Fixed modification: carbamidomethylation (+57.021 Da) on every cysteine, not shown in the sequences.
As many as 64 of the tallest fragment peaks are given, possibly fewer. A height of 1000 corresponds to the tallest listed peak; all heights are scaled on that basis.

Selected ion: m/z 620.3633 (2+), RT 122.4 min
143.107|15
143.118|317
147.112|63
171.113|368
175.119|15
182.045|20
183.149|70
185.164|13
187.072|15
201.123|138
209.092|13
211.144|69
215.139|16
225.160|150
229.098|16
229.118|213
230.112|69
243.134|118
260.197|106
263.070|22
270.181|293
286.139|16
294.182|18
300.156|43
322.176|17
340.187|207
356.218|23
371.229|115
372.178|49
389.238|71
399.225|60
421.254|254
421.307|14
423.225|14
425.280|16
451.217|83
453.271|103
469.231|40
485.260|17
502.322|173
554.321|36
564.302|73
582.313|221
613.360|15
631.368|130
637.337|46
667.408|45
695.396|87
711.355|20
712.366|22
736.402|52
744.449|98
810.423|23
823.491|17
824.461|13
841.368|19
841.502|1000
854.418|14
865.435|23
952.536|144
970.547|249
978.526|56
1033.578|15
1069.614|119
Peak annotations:
143.118  a2
147.112  y1
171.113  b2
183.149  int PL-28
201.123  int VE-28
211.144  int PL
215.139  int LE-28
229.118  int VE
243.134  int LE
260.197  y2
270.181  b3
322.176  int EPL-18
340.187  int EPL
356.218  int LEL
371.229  y3-18
372.178  int ELE
389.238  y3
399.225  b4
421.254  y7^2
453.271  int PLEL
469.231  int EPLE
485.260  int LELE
502.322  y4
582.313  int PLELE
613.360  y5-18
631.368  y5
695.396  int PLELEL
744.449  y6
823.491  y7-18
841.502  y7
952.536  y8-18
970.547  y8
1069.614  y9
Match: GLVEPLELELK, 0.99
Mods: none
Bonds covered: 9 of 10
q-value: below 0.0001
Protein: RNA methyltransferase (B9G79_13820, A0A1Z3NAX0)
Measured neutral mass: 1238.712 Da
Residues whose order the peaks leave open: G1-L2

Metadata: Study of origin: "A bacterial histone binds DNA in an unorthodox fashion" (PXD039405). Protease used: trypsin. Fragmentation was carried out by HCD.